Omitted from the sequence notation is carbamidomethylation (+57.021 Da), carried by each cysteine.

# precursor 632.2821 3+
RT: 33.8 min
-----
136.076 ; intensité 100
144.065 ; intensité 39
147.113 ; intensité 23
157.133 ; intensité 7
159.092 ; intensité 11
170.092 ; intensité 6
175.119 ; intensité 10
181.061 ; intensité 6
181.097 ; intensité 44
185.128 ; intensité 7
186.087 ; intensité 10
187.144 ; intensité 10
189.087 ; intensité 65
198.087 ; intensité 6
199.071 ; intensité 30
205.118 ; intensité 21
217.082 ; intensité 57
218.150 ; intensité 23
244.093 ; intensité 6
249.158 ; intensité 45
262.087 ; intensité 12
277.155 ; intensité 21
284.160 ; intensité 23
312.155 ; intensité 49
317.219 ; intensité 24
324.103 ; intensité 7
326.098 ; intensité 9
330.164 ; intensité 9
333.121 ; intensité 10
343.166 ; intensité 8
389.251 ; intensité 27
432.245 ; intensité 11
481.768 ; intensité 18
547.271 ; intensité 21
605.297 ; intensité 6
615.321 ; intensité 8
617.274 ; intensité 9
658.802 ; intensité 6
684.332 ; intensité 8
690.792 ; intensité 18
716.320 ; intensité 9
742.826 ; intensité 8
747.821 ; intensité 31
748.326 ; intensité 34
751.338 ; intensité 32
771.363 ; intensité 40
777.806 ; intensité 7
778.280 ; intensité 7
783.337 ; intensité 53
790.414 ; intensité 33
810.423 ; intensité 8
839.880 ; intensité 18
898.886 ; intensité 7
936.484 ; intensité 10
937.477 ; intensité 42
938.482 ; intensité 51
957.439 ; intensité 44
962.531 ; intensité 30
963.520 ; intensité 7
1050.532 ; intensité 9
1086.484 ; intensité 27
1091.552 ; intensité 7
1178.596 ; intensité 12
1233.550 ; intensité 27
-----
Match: DTIANM[Oxidation]FEWSHDDVAK - 0.99
Intensity explained: 52%
Bonds covered: 14 of 15
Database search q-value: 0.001
Observed mass: 1893.824 Da
Specificity: one end was not made by the enzyme
Residues whose order the peaks leave open: D1-T2
Annotated peaks: 147.113 (y1) | 218.150 (y2) | 317.219 (y3) | 432.245 (y4) | 547.271 (y5) | 684.332 (y6) | 771.363 (y7) | 957.439 (y8) | 1086.484 (y9) | 1233.550 (y10) | 617.274 (y10(2+)) | 690.792 (y11(2+)) | 747.821 (y12(2+)) | 783.337 (y13(2+)) | 839.880 (y14(2+)) | 217.082 (b2) | 330.164 (b3) | 658.802 (y11-CH4SO(2+)) | 751.338 (y13-CH4SO(2+)) | 199.071 (b2-H2O) | 312.155 (b3-H2O) | 189.087 (a2) | 157.133 (internal-IA-CO) | 185.128 (internal-IA) | 186.087 (internal-AN) | 262.087 (internal-NM[Oxidation]) | 333.121 (internal-ANM[Oxidation]) | 159.092 (Imm-W) | 748.326 (y12(2+) 13C)

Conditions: Source species: Nezara viridula. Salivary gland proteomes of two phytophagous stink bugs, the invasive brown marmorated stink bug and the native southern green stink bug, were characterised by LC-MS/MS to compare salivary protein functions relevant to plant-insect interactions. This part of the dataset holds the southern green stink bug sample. Experimental condition: material: salivary glands; sex and stage: mature female; extract: soluble protein extract, trypsin digest. Enzyme used for proteolysis: trypsin. Spectra were acquired on Q Exactive Plus.